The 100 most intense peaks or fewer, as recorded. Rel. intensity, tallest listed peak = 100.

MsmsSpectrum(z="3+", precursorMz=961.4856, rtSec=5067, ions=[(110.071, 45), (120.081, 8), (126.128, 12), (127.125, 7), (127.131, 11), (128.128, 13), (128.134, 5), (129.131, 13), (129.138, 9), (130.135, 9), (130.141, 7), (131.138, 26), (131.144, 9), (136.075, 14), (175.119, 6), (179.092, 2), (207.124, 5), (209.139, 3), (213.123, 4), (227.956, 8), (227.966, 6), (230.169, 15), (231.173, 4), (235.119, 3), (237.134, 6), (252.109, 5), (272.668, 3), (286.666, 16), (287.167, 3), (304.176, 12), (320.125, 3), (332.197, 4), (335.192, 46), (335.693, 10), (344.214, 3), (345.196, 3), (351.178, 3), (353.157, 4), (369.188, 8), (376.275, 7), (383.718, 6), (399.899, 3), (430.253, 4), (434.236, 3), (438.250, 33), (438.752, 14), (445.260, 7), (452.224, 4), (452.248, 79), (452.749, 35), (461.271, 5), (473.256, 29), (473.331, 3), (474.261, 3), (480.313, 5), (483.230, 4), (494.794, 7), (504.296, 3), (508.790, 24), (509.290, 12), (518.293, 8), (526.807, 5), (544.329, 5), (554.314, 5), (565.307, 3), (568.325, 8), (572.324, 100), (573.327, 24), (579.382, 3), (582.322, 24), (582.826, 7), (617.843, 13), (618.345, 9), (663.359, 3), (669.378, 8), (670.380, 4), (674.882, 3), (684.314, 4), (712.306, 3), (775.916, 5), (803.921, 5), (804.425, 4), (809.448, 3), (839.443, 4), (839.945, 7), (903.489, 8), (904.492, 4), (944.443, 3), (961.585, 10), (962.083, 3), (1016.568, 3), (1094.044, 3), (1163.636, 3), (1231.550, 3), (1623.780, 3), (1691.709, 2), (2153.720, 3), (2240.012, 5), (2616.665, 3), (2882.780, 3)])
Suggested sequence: [+229.1629]-NEVPPHIFAISDGAYVDMLTNHVN
ID confidence: high, 99%
Modified residues: a TMT 6/10/11-plex tag on the N-terminus; Intensity explained: 70%; Cleavages seen: 12 of 23; Observed mass: 2881.435 Da; Residues the ladder does not order: P5-H6, I10-G13, Y15-T20, H22-N24
Ion assignments: 110.071 [Imm-H], 120.081 [Imm-F], 126.128 [tag reporter], 127.125 [tag reporter], 127.131 [tag reporter], 128.128 [tag reporter], 128.134 [tag reporter], 129.131 [tag reporter], 129.138 [tag reporter], 130.135 [tag reporter], 130.141 [tag reporter], 131.138 [tag reporter], 131.144 [tag reporter], 136.075 [Imm-Y], 207.124 [int. PH-28], 209.139 [int. HV-28], 230.169 [intact tag], 231.173 [intact tag iso1], 235.119 [int. PH], 237.134 [int. HV], 252.109 [int. NH], 332.197 [int. IFA], 344.214 [b1], 351.178 [y3-18], 353.157 [int. TNH], 369.188 [y3], 445.260 [a2], 452.224 [int. TNHV], 452.248 [b6^2], 452.749 [b6^2 iso1], 473.256 [b2], 474.261 [b2 iso1], 483.230 [y4], 508.790 [b7^2], 509.290 [b7^2 iso1], 544.329 [a3], 554.314 [b3-18], 572.324 [b3], 573.327 [b3 iso1], 582.322 [b8^2], 582.826 [b8^2 iso1], 617.843 [b9^2], 618.345 [b9^2 iso1], 663.359 [int. PPHIFA], 669.378 [b4], 670.380 [b4 iso1], 803.921 [b13^2], 804.425 [b13^2 iso1], 839.443 [b14^2], 839.945 [b14^2 iso1], 903.489 [b6], 904.492 [b6 iso1], 1016.568 [b7], 1163.636 [b8]

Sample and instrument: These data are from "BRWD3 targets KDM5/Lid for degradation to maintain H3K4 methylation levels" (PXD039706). Sampled organism(s): Drosophila melanogaster. Sample conditions: material: embryos; time: 18-24 h after egg laying; extract: anti-HA immunoprecipitation; mixed conditions: BRWD3-HA IP and Oregon-R control IP, 3 replicates each. Proteins were cut into peptides with trypsin. Instrument: Orbitrap Fusion, HCD.